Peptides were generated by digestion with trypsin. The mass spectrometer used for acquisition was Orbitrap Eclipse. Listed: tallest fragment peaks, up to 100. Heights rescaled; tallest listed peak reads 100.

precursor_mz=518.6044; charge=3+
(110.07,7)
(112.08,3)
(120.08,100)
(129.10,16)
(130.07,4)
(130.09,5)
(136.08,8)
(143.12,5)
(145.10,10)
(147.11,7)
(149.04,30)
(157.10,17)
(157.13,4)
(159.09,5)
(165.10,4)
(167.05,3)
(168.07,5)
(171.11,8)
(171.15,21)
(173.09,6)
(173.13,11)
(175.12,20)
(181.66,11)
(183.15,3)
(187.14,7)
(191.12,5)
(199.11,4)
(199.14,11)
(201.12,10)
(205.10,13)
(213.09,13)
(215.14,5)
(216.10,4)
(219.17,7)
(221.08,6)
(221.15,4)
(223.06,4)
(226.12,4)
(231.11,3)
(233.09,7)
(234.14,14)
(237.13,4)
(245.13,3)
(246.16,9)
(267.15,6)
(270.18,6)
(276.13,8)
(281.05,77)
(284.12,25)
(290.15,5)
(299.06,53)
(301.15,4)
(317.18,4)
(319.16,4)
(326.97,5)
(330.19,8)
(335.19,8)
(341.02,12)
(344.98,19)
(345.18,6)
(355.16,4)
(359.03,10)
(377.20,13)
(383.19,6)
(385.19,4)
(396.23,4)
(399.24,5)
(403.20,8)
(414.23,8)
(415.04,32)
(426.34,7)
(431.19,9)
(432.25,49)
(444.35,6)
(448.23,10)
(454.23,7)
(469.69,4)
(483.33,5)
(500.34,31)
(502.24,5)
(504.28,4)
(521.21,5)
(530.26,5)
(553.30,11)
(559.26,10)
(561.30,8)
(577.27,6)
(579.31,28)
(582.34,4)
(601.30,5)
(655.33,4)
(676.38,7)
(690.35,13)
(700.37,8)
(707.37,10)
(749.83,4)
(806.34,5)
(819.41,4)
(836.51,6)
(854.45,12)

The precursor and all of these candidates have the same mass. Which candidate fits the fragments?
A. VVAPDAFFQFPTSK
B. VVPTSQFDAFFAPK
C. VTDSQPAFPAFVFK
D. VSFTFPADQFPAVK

Choice A (VVAPDAFFQFPTSK). A count of matched b and y ions gives 11 for A, 2 for B, 2 for C and 1 for D.

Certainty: very high
Assigned peaks:
ion	m/z
Imm-F	120.08
y4	432.25
y5	579.31
int. APD	284.12
a2	171.15
y1-H2O	129.10
y2	234.14
y6-NH3	690.35
y7	854.45
b6	553.30
b2	199.14
y6	707.37
int. PDAF	431.19
y3	335.19
b7	700.37
y5-H2O	561.30
y4-H2O	414.23
y1	147.11
int. VAPD	383.19
b3	270.18
y1-NH3	130.09
int. APDA	355.16
y3-H2O	317.18